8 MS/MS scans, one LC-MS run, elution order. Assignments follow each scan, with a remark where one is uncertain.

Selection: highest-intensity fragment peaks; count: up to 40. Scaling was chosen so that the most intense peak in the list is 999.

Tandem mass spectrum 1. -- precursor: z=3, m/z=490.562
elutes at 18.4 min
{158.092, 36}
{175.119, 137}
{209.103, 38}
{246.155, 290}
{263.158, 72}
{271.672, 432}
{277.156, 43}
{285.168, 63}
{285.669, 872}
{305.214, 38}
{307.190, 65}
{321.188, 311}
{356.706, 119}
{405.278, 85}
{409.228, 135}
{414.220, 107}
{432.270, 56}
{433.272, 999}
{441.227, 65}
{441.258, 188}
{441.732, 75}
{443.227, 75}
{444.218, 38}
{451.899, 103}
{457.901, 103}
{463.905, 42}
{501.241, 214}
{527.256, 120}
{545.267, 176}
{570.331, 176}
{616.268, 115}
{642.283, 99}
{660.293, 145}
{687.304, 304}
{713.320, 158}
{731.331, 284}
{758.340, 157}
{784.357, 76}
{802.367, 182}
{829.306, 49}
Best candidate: (tmtpro)-QHAADTS(ph)EAR 75% or (tmtpro)-QHAADT(ph)SEAR 20%
The fragments leave the site open.
Source protein: SPATS2-like protein (SPATS2L, Q9NUQ6)
Peak annotations for the first candidate:
{158.092, 36} y1-NH3
{175.119, 137} y1
{209.103, 38} internal HA
{246.155, 290} y2
{263.158, 72} none
{271.672, 432} none
{277.156, 43} b2-NH3^2+
{285.168, 63} none
{285.669, 872} b2^2+
{305.214, 38} cleaved tag
{307.190, 65} none
{321.188, 311} b3^2+
{356.706, 119} b4^2+
{405.278, 85} a1
{409.228, 135} none
{414.220, 107} b5^2+
{432.270, 56} none
{433.272, 999} b1
{441.227, 65} none
{441.258, 188} none
{441.732, 75} none
{443.227, 75} none
{444.218, 38} y4-H3PO4
{451.899, 103} none
{457.901, 103} precursor-H3PO4^3+
{463.905, 42} none
{501.241, 214} none
{527.256, 120} none
{545.267, 176} y5-H3PO4
{570.331, 176} b2
{616.268, 115} none
{642.283, 99} none
{660.293, 145} y6-H3PO4
{687.304, 304} none
{713.320, 158} none
{731.331, 284} y7-H3PO4
{758.340, 157} none
{784.357, 76} none
{802.367, 182} y8-H3PO4
{829.306, 49} y7

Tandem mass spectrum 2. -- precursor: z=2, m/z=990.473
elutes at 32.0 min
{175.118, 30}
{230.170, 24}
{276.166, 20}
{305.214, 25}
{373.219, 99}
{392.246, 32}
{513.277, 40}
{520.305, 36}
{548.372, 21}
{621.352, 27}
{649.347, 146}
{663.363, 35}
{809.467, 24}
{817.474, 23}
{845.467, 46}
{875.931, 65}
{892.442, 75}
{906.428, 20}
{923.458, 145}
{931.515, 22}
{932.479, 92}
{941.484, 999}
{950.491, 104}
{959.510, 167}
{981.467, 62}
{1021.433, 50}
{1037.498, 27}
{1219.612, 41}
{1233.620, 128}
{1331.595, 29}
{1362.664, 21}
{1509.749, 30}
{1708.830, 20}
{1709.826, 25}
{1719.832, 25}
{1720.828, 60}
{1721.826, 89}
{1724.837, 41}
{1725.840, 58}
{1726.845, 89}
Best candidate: (tmtpro)-SQEPVNPPSEAS(ph)PTR 95%
Modified residues: a TMTpro tag on the N-terminus and phosphorylation on S12
Calculated mass: 1978.9322 Da
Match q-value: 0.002
Source protein: Serine/arginine repetitive matrix protein 2 (SRRM2, Q9UQ35)
Peak annotations:
{175.118, 30} y1
{230.170, 24} none
{276.166, 20} y2
{305.214, 25} cleaved tag
{373.219, 99} y3
{392.246, 32} b1
{513.277, 40} y5-H3PO4
{520.305, 36} b2
{548.372, 21} none
{621.352, 27} a3
{649.347, 146} b3
{663.363, 35} none
{809.467, 24} none
{817.474, 23} a5
{845.467, 46} b5
{875.931, 65} none
{892.442, 75} none
{906.428, 20} none
{923.458, 145} y9-H3PO4
{931.515, 22} a6
{932.479, 92} none
{941.484, 999} precursor-H3PO4^2+
{950.491, 104} none
{959.510, 167} b6
{981.467, 62} precursor-H2O^2+
{1021.433, 50} y9
{1037.498, 27} y10-H3PO4
{1219.612, 41} none
{1233.620, 128} y12-H3PO4
{1331.595, 29} y12
{1362.664, 21} y13-H3PO4
{1509.749, 30} b12-H3PO4
{1708.830, 20} none
{1709.826, 25} none
{1719.832, 25} none
{1720.828, 60} none
{1721.826, 89} none
{1724.837, 41} none
{1725.840, 58} none
{1726.845, 89} none

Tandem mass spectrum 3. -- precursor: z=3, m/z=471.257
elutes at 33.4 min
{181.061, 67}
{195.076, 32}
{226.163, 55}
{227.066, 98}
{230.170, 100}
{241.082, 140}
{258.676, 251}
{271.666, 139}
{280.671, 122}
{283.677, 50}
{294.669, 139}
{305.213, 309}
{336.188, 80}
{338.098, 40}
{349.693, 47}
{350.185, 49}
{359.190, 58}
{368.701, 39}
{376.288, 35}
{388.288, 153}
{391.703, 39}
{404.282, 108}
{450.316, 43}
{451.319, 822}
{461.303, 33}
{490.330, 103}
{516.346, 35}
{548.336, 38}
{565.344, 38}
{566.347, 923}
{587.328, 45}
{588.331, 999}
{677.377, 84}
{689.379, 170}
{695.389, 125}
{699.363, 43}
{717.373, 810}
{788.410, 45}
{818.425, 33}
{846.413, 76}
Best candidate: (tmtpro)-VS(-h2o)DEEDK(tmtpro) 85%
Modified residues: a TMTpro tag on the N-terminus, dehydration on S2 and a TMTpro tag on K7
Calculated mass: 1410.7488 Da
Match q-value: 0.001
Source protein: Centromere protein C (CENPC, Q03188)
Peak annotations:
{181.061, 67} none
{195.076, 32} none
{226.163, 55} y1^2+
{227.066, 98} none
{230.170, 100} none
{241.082, 140} none
{258.676, 251} none
{271.666, 139} none
{280.671, 122} none
{283.677, 50} y2^2+
{294.669, 139} none
{305.213, 309} cleaved tag
{336.188, 80} none
{338.098, 40} none
{349.693, 47} none
{350.185, 49} none
{359.190, 58} none
{368.701, 39} none
{376.288, 35} a1
{388.288, 153} none
{391.703, 39} none
{404.282, 108} b1
{450.316, 43} none
{451.319, 822} y1
{461.303, 33} none
{490.330, 103} none
{516.346, 35} none
{548.336, 38} y2-H2O
{565.344, 38} none
{566.347, 923} y2
{587.328, 45} none
{588.331, 999} b3
{677.377, 84} y3-H2O
{689.379, 170} a4
{695.389, 125} y3
{699.363, 43} b4-H2O
{717.373, 810} b4
{788.410, 45} none
{818.425, 33} a5
{846.413, 76} b5

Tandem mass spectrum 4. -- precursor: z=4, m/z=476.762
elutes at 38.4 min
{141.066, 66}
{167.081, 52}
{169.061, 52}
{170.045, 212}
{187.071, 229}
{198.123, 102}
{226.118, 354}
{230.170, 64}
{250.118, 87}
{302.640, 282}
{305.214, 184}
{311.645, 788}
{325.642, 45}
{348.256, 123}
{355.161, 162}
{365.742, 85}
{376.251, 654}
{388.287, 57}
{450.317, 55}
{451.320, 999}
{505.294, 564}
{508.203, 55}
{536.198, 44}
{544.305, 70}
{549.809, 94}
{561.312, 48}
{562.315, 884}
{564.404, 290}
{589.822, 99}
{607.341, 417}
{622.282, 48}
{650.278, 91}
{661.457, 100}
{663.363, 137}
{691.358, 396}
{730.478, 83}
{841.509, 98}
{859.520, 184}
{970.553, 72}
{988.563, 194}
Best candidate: (tmtpro)-AEGEPQEES(-h2o)PLK(tmtpro) 90%
Modified residues: a TMTpro tag on the N-terminus, dehydration on S9 and a TMTpro tag on K12
Calculated mass: 1903.0184 Da
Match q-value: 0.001
Source protein: Bcl-2-associated transcription factor 1 (BCLAF1, Q9NYF8)
Peak annotations:
{141.066, 66} none
{167.081, 52} internal S(-h2o)P
{169.061, 52} internal EG-H2O
{170.045, 212} none
{187.071, 229} internal EG
{198.123, 102} internal PQ-CO
{226.118, 354} internal PQ
{230.170, 64} none
{250.118, 87} none
{302.640, 282} none
{305.214, 184} cleaved tag
{311.645, 788} none
{325.642, 45} none
{348.256, 123} a1
{355.161, 162} internal EPQ
{365.742, 85} y4^2+
{376.251, 654} b1
{388.287, 57} none
{450.317, 55} none
{451.320, 999} y1
{505.294, 564} b2
{508.203, 55} none
{536.198, 44} none
{544.305, 70} b3-H2O
{549.809, 94} y7-H2O^2+
{561.312, 48} none
{562.315, 884} b3
{564.404, 290} y2
{589.822, 99} none
{607.341, 417} y8^2+
{622.282, 48} none
{650.278, 91} internal PQEES(-h2o)P
{661.457, 100} y3
{663.363, 137} a4
{691.358, 396} b4
{730.478, 83} y4
{841.509, 98} y5-H2O
{859.520, 184} y5
{970.553, 72} y6-H2O
{988.563, 194} y6

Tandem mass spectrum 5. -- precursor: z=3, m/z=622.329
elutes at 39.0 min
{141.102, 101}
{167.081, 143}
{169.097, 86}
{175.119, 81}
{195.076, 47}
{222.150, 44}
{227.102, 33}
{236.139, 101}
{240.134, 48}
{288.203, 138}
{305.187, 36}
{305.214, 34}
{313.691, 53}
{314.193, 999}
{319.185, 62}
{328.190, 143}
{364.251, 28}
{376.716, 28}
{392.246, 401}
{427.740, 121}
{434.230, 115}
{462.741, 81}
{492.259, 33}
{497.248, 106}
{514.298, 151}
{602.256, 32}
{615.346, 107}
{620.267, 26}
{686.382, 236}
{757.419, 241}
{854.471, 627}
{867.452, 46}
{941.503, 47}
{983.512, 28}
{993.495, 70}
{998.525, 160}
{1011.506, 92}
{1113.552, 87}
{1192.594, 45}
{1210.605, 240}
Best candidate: (tmtpro)-SPS(-h2o)PPDGSPAATPEIR 85%
Modified residues: a TMTpro tag on the N-terminus and dehydration on S3
Calculated mass: 1863.9651 Da
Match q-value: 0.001
Source protein: Myc box-dependent-interacting protein 1 (BIN1, O00499)
Peak annotations:
{141.102, 101} internal PA-CO
{167.081, 143} internal PS(-h2o)
{169.097, 86} internal PA
{175.119, 81} y1
{195.076, 47} none
{222.150, 44} none
{227.102, 33} internal PE
{236.139, 101} none
{240.134, 48} internal PAA
{288.203, 138} y2
{305.187, 36} none
{305.214, 34} cleaved tag
{313.691, 53} none
{314.193, 999} none
{319.185, 62} none
{328.190, 143} none
{364.251, 28} a1
{376.716, 28} none
{392.246, 401} b1
{427.740, 121} y8^2+
{434.230, 115} none
{462.741, 81} y9-NH3^2+
{492.259, 33} none
{497.248, 106} none
{514.298, 151} y4
{602.256, 32} none
{615.346, 107} y5
{620.267, 26} none
{686.382, 236} y6
{757.419, 241} y7
{854.471, 627} y8
{867.452, 46} b6
{941.503, 47} y9
{983.512, 28} a8
{993.495, 70} b8-H2O
{998.525, 160} y10
{1011.506, 92} b8
{1113.552, 87} y11
{1192.594, 45} y12-H2O
{1210.605, 240} y12

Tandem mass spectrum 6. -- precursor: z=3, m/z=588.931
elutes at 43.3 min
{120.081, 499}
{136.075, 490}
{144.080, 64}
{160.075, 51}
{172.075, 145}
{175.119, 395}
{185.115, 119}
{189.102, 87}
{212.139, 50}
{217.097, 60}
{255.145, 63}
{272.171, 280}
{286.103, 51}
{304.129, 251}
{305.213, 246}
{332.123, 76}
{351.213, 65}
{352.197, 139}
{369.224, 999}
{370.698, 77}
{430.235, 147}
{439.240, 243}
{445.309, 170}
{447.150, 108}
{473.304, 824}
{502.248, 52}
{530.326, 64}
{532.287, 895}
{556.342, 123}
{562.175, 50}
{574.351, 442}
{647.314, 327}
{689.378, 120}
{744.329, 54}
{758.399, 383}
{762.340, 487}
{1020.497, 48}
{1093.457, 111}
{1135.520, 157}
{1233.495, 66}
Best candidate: (tmtpro)-PATDS(ph)FDDYPPR 99%
Modified residues: a TMTpro tag on the N-terminus and phosphorylation on S5
Calculated mass: 1763.7728 Da
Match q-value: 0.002
Source protein: Eukaryotic translation initiation factor 4B (EIF4B, P23588)
Peak annotations:
{120.081, 499} imm(F)
{136.075, 490} imm(Y)
{144.080, 64} none
{160.075, 51} none
{172.075, 145} none
{175.119, 395} y1
{185.115, 119} y3^2+
{189.102, 87} none
{212.139, 50} none
{217.097, 60} none
{255.145, 63} y2-NH3
{272.171, 280} y2
{286.103, 51} none
{304.129, 251} none
{305.213, 246} cleaved tag
{332.123, 76} none
{351.213, 65} y3-H2O
{352.197, 139} y3-NH3
{369.224, 999} y3
{370.698, 77} none
{430.235, 147} none
{439.240, 243} none
{445.309, 170} a2
{447.150, 108} none
{473.304, 824} b2
{502.248, 52} none
{530.326, 64} none
{532.287, 895} y4
{556.342, 123} b3-H2O
{562.175, 50} none
{574.351, 442} b3
{647.314, 327} y5
{689.378, 120} b4
{744.329, 54} y6-H2O
{758.399, 383} b5-H3PO4
{762.340, 487} y6
{1020.497, 48} b7-H3PO4
{1093.457, 111} y9-H3PO4
{1135.520, 157} b8-H3PO4
{1233.495, 66} b8

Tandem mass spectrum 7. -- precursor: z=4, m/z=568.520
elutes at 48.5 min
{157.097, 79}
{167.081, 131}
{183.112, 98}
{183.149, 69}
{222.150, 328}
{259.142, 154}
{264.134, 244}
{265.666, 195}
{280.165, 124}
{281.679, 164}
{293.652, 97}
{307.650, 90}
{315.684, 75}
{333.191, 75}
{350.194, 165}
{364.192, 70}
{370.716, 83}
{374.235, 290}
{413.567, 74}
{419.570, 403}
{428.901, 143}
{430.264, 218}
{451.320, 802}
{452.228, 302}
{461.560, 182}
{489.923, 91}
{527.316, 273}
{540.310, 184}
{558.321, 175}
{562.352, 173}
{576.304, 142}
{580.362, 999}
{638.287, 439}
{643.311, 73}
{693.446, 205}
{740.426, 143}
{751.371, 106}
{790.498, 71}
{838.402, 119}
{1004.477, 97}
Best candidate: (tmtpro)-S(ph)PSLS(ph)PSPPS(ph)PLEK(tmtpro) 75% or (tmtpro)-S(ph)PSLSPS(ph)PPS(ph)PLEK(tmtpro) 20% or (tmtpro)-S(ph)PS(ph)LSPSPPS(ph)PLEK(tmtpro) 5%
The fragments leave the site open.
Source protein: Microtubule-associated protein 1B (MAP1B, P46821)
Peak annotations for the first candidate:
{157.097, 79} none
{167.081, 131} none
{183.112, 98} none
{183.149, 69} none
{222.150, 328} none
{259.142, 154} none
{264.134, 244} none
{265.666, 195} none
{280.165, 124} none
{281.679, 164} y2-H2O^2+
{293.652, 97} none
{307.650, 90} none
{315.684, 75} none
{333.191, 75} none
{350.194, 165} none
{364.192, 70} none
{370.716, 83} none
{374.235, 290} none
{413.567, 74} none
{419.570, 403} none
{428.901, 143} none
{430.264, 218} y5-H3PO4^2+
{451.320, 802} y1
{452.228, 302} none
{461.560, 182} none
{489.923, 91} none
{527.316, 273} y7-H3PO4^2+
{540.310, 184} none
{558.321, 175} b3-H3PO4
{562.352, 173} y2-H2O
{576.304, 142} y7^2+
{580.362, 999} y2
{638.287, 439} b3-H2O
{643.311, 73} none
{693.446, 205} y3
{740.426, 143} none
{751.371, 106} b4-H2O
{790.498, 71} y4
{838.402, 119} b5-H3PO4
{1004.477, 97} none

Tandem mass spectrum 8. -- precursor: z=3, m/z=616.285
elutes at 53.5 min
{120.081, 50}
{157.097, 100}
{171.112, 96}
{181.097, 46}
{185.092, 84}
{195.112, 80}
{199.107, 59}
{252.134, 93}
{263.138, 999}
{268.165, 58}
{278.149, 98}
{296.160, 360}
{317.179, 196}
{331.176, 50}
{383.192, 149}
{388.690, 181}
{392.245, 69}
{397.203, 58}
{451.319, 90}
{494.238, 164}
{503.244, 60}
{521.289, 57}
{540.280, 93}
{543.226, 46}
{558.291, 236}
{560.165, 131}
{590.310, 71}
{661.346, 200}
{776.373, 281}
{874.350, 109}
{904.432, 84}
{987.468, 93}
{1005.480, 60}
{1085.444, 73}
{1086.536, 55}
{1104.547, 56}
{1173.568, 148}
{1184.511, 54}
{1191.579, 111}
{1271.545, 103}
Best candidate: (tmtpro)-SES(ph)ADQTVSPPTPF 99%
Modified residues: a TMTpro tag on the N-terminus and phosphorylation on S3
Calculated mass: 1845.8358 Da
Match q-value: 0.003
Source protein: Zinc finger protein 40 (HIVEP1, P15822)
Peak annotations:
{120.081, 50} imm(F)
{157.097, 100} internal SP-CO
{171.112, 96} internal PT-CO
{181.097, 46} internal PT-H2O
{185.092, 84} internal SP
{195.112, 80} internal PP
{199.107, 59} internal PT
{252.134, 93} none
{263.138, 999} y2
{268.165, 58} none
{278.149, 98} internal PPT-H2O
{296.160, 360} internal PPT
{317.179, 196} none
{331.176, 50} none
{383.192, 149} internal SPPT
{388.690, 181} none
{392.245, 69} b1
{397.203, 58} none
{451.319, 90} none
{494.238, 164} none
{503.244, 60} none
{521.289, 57} b2
{540.280, 93} y5-H2O
{543.226, 46} none
{558.291, 236} y5
{560.165, 131} none
{590.310, 71} b3-H3PO4
{661.346, 200} b4-H3PO4
{776.373, 281} b5-H3PO4
{874.350, 109} b5
{904.432, 84} b6-H3PO4
{987.468, 93} none
{1005.480, 60} b7-H3PO4
{1085.444, 73} b7-H2O
{1086.536, 55} none
{1104.547, 56} b8-H3PO4
{1173.568, 148} none
{1184.511, 54} b8-H2O
{1191.579, 111} b9-H3PO4
{1271.545, 103} b9-H2O

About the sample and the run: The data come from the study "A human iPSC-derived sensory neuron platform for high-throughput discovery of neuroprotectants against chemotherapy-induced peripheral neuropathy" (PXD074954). Sampled organism(s): Homo sapiens. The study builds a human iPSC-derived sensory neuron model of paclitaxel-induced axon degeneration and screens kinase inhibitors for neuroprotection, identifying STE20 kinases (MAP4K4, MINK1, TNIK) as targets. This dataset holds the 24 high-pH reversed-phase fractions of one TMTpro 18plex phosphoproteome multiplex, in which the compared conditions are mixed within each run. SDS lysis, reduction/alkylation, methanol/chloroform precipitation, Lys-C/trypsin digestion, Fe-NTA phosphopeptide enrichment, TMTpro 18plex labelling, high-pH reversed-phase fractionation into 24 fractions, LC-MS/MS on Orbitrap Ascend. The sample: run type: fraction series; extract: Fe-NTA phosphopeptide enrichment; fraction: 7. Digestion of the proteins employed trypsin. The measurements used Orbitrap Ascend as the mass spectrometer and HCD for fragmentation.